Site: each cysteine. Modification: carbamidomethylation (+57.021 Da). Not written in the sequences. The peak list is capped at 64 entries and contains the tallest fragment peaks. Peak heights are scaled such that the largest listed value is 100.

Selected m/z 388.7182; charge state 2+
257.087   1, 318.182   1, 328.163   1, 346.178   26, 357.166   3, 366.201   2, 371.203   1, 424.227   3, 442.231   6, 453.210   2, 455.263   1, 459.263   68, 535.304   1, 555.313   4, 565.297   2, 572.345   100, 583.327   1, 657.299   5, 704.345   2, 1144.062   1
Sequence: GFLLNGR
Est. probability: 85%
Alternative assignments: another sequence or form (15%)
Precursor mass error: -15.7 ppm; Bond coverage: 3 of 6; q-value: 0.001; From protein: GrpE protein homolog (PDIGIT_LOCUS12361, A0A9W4UN33); Residues: 212-218; Organism: Periconia digitata; Neutral mass: 775.422 Da; Order not shown by the fragments: G1-F2, N5-R7
Identified fragments: y3+ at 346.178 | y4+ at 459.263 | y5+ at 572.345 | b3+ at 318.182

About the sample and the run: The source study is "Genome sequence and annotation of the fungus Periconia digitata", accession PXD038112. This sample is of Periconia digitata origin. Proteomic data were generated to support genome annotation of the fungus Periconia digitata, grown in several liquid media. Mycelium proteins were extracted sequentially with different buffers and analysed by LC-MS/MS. The sample: strain: Y3 (CNCM I-4278); material: mycelium. Proteolysis: trypsin. Instrument of acquisition: timsTOF Pro.